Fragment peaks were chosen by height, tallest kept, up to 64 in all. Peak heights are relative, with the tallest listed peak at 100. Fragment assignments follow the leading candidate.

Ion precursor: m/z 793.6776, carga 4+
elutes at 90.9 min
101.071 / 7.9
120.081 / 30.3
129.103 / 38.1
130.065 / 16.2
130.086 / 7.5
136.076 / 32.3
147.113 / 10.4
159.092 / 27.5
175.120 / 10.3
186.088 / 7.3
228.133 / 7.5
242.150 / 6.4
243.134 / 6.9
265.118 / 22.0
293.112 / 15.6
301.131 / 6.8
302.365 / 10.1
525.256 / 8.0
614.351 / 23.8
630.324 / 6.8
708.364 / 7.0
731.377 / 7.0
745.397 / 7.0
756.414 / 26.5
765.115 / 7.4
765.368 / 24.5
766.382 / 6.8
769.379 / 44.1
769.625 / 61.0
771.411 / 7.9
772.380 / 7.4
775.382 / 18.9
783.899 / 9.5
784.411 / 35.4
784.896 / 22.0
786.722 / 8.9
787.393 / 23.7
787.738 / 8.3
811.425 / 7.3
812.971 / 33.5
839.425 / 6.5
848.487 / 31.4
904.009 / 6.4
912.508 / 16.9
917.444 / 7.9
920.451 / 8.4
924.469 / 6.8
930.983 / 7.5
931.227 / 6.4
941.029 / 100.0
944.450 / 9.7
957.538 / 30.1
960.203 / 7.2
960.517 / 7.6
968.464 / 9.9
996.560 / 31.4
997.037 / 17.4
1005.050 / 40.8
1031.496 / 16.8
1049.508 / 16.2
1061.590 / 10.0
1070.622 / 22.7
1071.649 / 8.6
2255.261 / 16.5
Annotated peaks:
m/z 147.113: y1 +K
m/z 614.351: y5
m/z 957.538: y8 +SQK
m/z 1070.622: y9 +I
m/z 756.414: y13++
m/z 812.971: y14++ +L
m/z 848.487: y15++ +A
m/z 912.508: y16++ +Q
m/z 941.029: y17++ +G
m/z 1005.050: y18++ +Q
m/z 1061.590: y19++ +L
m/z 960.203: y25+++
m/z 293.112: b2 +EY
m/z 1049.508: b8
m/z 525.256: b8++
m/z 129.103: y1-H2O
m/z 130.086: y1-NH3
m/z 904.009: y16-NH3++
m/z 996.560: y18-NH3++
m/z 630.324: b5-H2O
m/z 731.377: b6-H2O
m/z 917.444: b7-H2O
m/z 1031.496: b8-H2O
m/z 765.368: b13-NH3++
m/z 265.118: a2
m/z 186.088: internal-QG
m/z 228.133: internal-NL
m/z 242.150: internal-LQ
m/z 243.134: internal-LE
m/z 301.131: internal-WN
m/z 101.071: imm. Q
m/z 136.076: imm. Y
m/z 159.092: imm. W
Plausible peptides:
* EYVKQTWNLQGQALEQAIISQKPQLEK with an M+1 precursor, probability 90%
Mods: none; Formula: C142H228N38O44; Calculated mass: 3169.6772 Da; Matched intensity: 59%; Bond coverage: 12 of 26; From protein: Tyrosine-protein kinase SYK (SYK, P43405); Species: Homo sapiens; Stretches of unproven order: E1-Y2, V3-N8, E15-I18, S20-K22, P23-E26

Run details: Biological source: Homo sapiens. Sample conditions: material: cultured breast cancer cells; fraction: 01. Cleaved with trypsin. Precursors were fragmented using HCD.